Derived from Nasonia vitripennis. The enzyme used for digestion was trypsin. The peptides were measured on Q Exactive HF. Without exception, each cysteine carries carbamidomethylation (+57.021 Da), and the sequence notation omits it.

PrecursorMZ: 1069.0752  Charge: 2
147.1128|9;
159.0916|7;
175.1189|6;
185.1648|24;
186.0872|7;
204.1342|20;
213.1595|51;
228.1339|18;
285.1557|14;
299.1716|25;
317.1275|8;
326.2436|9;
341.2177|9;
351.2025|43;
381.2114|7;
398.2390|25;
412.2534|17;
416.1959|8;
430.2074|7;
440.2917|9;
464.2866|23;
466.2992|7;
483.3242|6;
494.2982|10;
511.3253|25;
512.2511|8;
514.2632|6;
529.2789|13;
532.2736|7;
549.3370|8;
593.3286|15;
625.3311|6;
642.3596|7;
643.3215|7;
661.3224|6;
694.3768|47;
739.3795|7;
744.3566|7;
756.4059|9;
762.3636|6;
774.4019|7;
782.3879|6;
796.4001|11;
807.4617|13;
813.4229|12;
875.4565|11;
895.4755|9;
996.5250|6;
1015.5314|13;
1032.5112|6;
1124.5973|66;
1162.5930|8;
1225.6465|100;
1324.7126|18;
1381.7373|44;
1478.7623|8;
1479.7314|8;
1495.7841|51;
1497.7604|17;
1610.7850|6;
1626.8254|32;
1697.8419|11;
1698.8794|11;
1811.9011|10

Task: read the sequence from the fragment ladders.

The precursor at m/z 1069.0752 with charge 2+ has a neutral mass of 2136.136 Da.

y ions read from the C-terminal end; the starting point is water plus a proton (19.018):
y1 147.1128: +128.0950 = K
y2 204.1342: +57.0214 = G
y3 351.2025: +147.0683 = F
y4 464.2866: +113.0841 = L/I
y5 593.3286: +129.0420 = E
y6 694.3768: +101.0482 = T
y7 807.4617: +113.0849 = L/I
y? 1124.5973: +317.1356 = possibly M + W
y? 1225.6465: +101.0492 = T
y? 1324.7126: +99.0661 = V
y? 1381.7373: +57.0247 = G
y? 1495.7841: +114.0468 = N
y? 1626.8254: +131.0413 = M
y? 1811.9011: +185.0757 = possibly A + N, or G + Q
Step from the last y ion to MH+: 325.24 = an unread stretch

We read the b series from the N-terminus, starting from a proton (1.007):
b2 213.1595: +212.1522 = possibly L/I + V
b3 326.2436: +113.0841 = L/I
b5 511.3253: +185.0817 = possibly A + N, or G + Q
b6 642.3596: +131.0343 = M
b7 756.4059: +114.0463 = N
b8 813.4229: +57.0170 = G

What the steps support is <212.1522>L<185.0817>MNGVT<317.1356>LTELFGK; they leave the rest open. L = Leu or Ile.

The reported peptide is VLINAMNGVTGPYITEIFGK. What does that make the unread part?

VL weighs 212.152, for the gap of 212.1522.
NA weighs 185.080, for the gap of 185.0817.
GPY weighs 317.138, for the gap of 317.1356.
Whole peptide: calculated 2136.129 Da, measured 2136.136.

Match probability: 0.99
Labelled peaks: y1 at 147.1128, a2 at 185.1648, int(NA) at 186.0872, y2 at 204.1342, b2 at 213.1595, int(IN) at 228.1339, int(INA) at 299.1716, int(NAM) at 317.1275, b3 at 326.2436, int(LIN) at 341.2177, y3 at 351.2025, int(LINA) at 412.2534, y4 at 464.2866, b5-NH3 at 494.2982, b5 at 511.3253, y5 at 593.3286, b6-NH3 at 625.3311, b6 at 642.3596, y6 at 694.3768, b7-NH3 at 739.3795, b7 at 756.4059, b8-NH3 at 796.4001, y7 at 807.4617, b8 at 813.4229, b9-NH3 at 895.4755, b10-NH3 at 996.5250, y10 at 1124.5973, y11 at 1225.6465, y12 at 1324.7126, y13 at 1381.7373, y14-NH3 at 1478.7623, y14 at 1495.7841, y15 at 1626.8254, y16 at 1697.8419, y17 at 1811.9011